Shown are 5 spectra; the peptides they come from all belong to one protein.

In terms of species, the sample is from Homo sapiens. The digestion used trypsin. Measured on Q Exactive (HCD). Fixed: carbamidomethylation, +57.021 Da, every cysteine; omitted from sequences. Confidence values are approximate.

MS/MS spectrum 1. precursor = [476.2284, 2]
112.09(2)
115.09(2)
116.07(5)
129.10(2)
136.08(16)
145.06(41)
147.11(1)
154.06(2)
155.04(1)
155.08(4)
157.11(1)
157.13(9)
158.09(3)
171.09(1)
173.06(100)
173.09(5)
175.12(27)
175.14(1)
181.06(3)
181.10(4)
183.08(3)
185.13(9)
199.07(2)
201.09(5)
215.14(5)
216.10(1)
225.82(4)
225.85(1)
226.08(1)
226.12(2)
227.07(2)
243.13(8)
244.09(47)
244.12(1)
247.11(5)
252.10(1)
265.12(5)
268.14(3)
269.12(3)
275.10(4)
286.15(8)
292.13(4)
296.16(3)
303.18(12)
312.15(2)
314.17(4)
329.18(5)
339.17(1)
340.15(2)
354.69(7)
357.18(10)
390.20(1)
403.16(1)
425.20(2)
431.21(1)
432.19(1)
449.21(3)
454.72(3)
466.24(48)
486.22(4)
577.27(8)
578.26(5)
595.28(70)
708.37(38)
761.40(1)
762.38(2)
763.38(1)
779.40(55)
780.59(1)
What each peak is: 175.12 y1 +R, 303.18 y2 +Q, 466.24 y3 +Y, 595.28 y4 +E, 708.37 y5 +L, 354.69 y5++, 779.40 y6 +A, 390.20 y6++, 173.06 b1 +(+43.01)-E, 244.09 b2 +A, 357.18 b3 +L, 486.22 b4 +E, 157.11 y1-H2O, 158.09 y1-NH3, 286.15 y2-NH3, 449.21 y3-NH3, 577.27 y4-H2O, 578.26 y4-NH3, 761.40 y6-H2O, 762.38 y6-NH3, 226.08 b2-H2O, 339.17 b3-H2O, 145.06 a1, 216.10 a2, 329.18 a3, 157.13 internal AL-CO, 185.13 internal AL, 215.14 internal LE-CO, 243.13 internal LE, 292.13 internal YQ, 296.16 internal ALE-H2O, 314.17 internal ALE, 112.09 imm(R-NH3), 136.08 imm(Y)
Candidate peptides:
#1 (+43.01)-EALEYQR 90%

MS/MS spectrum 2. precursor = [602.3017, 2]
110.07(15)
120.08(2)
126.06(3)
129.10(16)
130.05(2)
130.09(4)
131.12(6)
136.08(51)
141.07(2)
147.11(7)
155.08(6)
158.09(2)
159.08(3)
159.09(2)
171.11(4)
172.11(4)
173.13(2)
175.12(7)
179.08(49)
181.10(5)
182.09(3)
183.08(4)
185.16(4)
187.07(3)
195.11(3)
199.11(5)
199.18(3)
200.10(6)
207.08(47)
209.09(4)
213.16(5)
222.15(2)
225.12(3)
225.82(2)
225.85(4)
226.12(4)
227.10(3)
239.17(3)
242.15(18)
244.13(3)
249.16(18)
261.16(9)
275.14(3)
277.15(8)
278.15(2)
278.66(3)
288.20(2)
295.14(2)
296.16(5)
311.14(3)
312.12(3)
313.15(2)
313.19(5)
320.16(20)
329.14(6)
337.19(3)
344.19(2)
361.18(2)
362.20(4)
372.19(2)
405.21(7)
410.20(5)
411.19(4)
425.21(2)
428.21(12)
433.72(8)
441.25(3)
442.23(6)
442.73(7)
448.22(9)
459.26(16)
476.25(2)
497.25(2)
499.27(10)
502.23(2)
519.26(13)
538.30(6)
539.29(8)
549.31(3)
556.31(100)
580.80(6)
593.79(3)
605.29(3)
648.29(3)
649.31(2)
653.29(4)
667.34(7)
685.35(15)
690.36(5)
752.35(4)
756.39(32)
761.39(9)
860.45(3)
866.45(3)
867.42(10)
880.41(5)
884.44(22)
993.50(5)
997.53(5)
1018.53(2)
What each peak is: 147.11 y1 +K, 261.16 y2 +N, 362.20 y3 +T, 459.26 y4 +P, 556.31 y5 +P, 278.66 y5++, 685.35 y6 +E, 756.39 y7 +A, 884.44 y8 +Q, 442.73 y8++, 997.53 y9 +I, 499.27 y9++, 207.08 b1 +(+43.01)-Y, 320.16 b2 +I, 448.22 b3 +Q, 519.26 b4 +A, 648.29 b5 +E, 129.10 y1-H2O, 130.09 y1-NH3, 244.13 y2-NH3, 344.19 y3-H2O, 441.25 y4-H2O, 442.23 y4-NH3, 538.30 y5-H2O, 539.29 y5-NH3, 667.34 y6-H2O, 867.42 y8-NH3, 433.72 y8-H2O++, 502.23 b4-NH3, 179.08 a1, 593.79 precursor-NH3++, 171.11 internal PT-CO, 172.11 internal QA-CO, 181.10 internal PT-H2O, 195.11 internal PP, 199.11 internal PT, 200.10 internal QA, 209.09 internal EP-H2O, 227.10 internal EP, 242.15 internal IQ, 295.14 internal PTN-H2O, 296.16 internal PPT, 311.14 internal QAE-H2O, 313.15 internal PTN, 313.19 internal IQA, 329.14 internal QAE, 410.20 internal PPTN, 136.08 imm(Y)
Candidate peptides:
#1 (+43.01)-YIQAEPPTNK 90%

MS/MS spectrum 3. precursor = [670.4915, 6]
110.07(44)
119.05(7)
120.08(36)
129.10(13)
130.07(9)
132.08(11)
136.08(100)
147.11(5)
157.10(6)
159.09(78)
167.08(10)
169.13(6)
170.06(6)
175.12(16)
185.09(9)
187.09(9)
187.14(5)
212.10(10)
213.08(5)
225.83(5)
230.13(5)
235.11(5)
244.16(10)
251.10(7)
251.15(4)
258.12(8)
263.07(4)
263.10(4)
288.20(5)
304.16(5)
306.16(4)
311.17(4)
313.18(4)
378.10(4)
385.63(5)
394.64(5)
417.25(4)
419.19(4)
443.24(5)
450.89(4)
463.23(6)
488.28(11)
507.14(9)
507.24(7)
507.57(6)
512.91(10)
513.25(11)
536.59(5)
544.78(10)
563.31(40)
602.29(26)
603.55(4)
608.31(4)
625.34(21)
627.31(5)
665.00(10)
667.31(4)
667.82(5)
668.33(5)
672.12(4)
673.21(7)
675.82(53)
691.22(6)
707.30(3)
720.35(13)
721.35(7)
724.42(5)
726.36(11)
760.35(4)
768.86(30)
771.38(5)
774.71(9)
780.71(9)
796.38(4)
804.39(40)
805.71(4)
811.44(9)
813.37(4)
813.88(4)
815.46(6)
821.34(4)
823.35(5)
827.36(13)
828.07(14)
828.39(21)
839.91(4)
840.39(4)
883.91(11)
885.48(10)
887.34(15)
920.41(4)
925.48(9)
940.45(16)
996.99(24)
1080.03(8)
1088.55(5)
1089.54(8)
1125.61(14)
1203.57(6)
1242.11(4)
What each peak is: 175.12 y1 +R, 304.16 y2 +E, 417.25 y3 +I, 488.28 y4 +A, 625.34 y5 +H, 313.18 y5++, 724.42 y6 +V, 811.44 y7 +S, 925.48 y8 +N, 1088.55 y9 +Y, 544.78 y9++, 1203.57 y10 +D, 602.29 y10++, 675.82 y11++ +F, 450.89 y11+++, 768.86 y12++ +W, 512.91 y12+++, 804.39 y13++ +A, 536.59 y13+++, 839.91 y14++ +A, 213.08 b2 +PD, 463.23 b4 +LH, 707.30 b6 +ED, 821.34 b7 +N, 920.41 b8 +V, 827.36 b14++, 883.91 b15++ +I, 940.45 b16++ +I, 627.31 b16+++, 996.99 b17++ +I, 665.00 b17+++, 726.36 b19+++ +PS, 780.71 b20+++ +Y, 828.07 b22+++ +AA, 608.31 y5-NH3, 667.31 y11-NH3++, 760.35 y12-NH3++, 1080.03 b19-H2O++, 185.09 a2, 230.13 internal AW-CO, 235.11 internal YA, 251.10 internal SY, 251.15 internal LH, 258.12 internal AW, 263.10 internal FD, 419.19 internal PSYA, 110.07 imm(H), 120.08 imm(F), 136.08 imm(Y), 159.09 imm(W), 513.25 y12+++ isotope
Candidate peptides:
#1 PDLHEDNVTEQTHHIIIPSYAAWFDYNSVHAIER 98%

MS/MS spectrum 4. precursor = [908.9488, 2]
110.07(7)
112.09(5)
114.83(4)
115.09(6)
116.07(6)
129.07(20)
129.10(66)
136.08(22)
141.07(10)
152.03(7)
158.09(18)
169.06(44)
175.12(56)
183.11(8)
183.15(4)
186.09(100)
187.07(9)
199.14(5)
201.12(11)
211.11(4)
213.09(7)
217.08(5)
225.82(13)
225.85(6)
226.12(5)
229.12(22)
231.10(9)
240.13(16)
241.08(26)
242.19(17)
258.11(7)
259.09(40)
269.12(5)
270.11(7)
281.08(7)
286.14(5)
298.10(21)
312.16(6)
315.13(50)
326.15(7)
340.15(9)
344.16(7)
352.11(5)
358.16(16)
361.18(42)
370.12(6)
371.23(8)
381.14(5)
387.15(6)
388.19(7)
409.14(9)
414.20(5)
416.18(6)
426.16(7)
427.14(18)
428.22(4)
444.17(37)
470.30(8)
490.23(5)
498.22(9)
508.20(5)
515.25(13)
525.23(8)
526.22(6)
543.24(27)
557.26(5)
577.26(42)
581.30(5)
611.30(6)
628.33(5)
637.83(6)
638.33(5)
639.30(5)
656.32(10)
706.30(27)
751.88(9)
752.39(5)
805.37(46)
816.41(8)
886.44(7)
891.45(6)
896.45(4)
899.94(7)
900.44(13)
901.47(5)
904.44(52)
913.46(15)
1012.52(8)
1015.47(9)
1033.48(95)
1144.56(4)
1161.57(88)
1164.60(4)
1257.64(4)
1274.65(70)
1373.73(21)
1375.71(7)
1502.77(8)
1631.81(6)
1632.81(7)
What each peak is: 175.12 y1 +R, 361.18 y3 +GE, 490.23 y4 +E, 577.26 y5 +S, 706.30 y6 +E, 805.37 y7 +V, 904.44 y8 +V, 1033.48 y9 +E, 1161.57 y10 +K, 1274.65 y11 +L, 637.83 y11++, 1373.73 y12 +V, 1502.77 y13 +E, 751.88 y13++, 1631.81 y14 +E, 816.41 y14++, 186.09 b2 +GQ, 315.13 b3 +E, 444.17 b4 +E, 543.24 b5 +V, 656.32 b6 +L, 913.46 b8 +KE, 344.16 y3-NH3, 1015.47 y9-H2O, 1144.56 y10-NH3, 169.06 b2-NH3, 298.10 b3-NH3, 426.16 b4-H2O, 427.14 b4-NH3, 525.23 b5-H2O, 526.22 b5-NH3, 639.30 b6-NH3, 158.09 a2, 416.18 a4, 515.25 a5, 628.33 a6, 899.94 precursor-H2O++, 900.44 precursor-NH3++, 187.07 internal EG, 199.14 internal VV, 201.12 internal EV-CO, 211.11 internal EV-H2O, 217.08 internal ES, 229.12 internal EV, 231.10 internal EE-CO, 241.08 internal EE-H2O, 242.19 internal LK, 258.11 internal QE, 259.09 internal EE, 340.15 internal EEV-H2O, 358.16 internal EEV, 371.23 internal LKE, 387.15 internal QEE, 470.30 internal EVLK, 112.09 imm(R-NH3), 1632.81 y14 isotope
Candidate peptides:
#1 GQEEVLKEVVESEGER 99%

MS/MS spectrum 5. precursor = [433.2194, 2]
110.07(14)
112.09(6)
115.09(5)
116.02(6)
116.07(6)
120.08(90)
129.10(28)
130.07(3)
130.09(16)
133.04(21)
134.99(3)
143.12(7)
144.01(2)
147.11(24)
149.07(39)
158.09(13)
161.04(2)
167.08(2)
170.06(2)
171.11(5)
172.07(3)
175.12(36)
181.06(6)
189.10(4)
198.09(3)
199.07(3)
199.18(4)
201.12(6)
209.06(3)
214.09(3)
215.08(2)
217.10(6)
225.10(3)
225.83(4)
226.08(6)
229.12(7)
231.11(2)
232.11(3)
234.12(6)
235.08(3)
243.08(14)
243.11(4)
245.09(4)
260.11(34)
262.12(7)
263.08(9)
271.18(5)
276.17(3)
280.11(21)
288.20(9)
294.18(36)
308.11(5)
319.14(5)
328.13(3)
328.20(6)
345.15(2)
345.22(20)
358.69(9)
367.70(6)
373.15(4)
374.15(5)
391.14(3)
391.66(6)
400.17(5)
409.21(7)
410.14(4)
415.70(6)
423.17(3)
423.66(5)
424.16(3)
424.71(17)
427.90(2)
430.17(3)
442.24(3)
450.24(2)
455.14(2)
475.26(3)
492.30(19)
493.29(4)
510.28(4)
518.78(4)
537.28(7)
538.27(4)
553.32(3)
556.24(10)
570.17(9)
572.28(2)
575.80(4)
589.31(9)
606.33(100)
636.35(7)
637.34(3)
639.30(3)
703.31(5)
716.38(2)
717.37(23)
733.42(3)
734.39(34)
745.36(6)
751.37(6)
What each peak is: 175.12 y1 +R, 288.20 y2 +L, 345.22 y3 +G, 606.33 y5 +NF, 734.39 y6 +Q, 367.70 y6++, 260.11 b2 +MQ, 374.15 b3 +N, 158.09 y1-NH3, 271.18 y2-NH3, 328.20 y3-NH3, 475.26 y4-NH3, 589.31 y5-NH3, 717.37 y6-NH3, 243.08 b2-NH3, 232.11 a2, 424.71 precursor-NH3++, 143.12 internal GL-CO, 171.11 internal GL, 243.11 internal QN, 319.14 internal NFG, 112.09 imm(R-NH3), 120.08 imm(F)
Candidate peptides:
#1 MQNFGLR 99%

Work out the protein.
SWI/SNF complex subunit SMARCC2 (SMARCC2, Q8TAQ2).

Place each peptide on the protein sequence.
YIQAEPPTNK (38-47), PDLHEDNVTEQTHHIIIPSYAAWFDYNSVHAIER (410-443), MQNFGLR (572-578), GQEEVLKEVVESEGER (830-845), EALEYQR (918-924).

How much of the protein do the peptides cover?
Together they cover 74 out of 1214 residues (6%).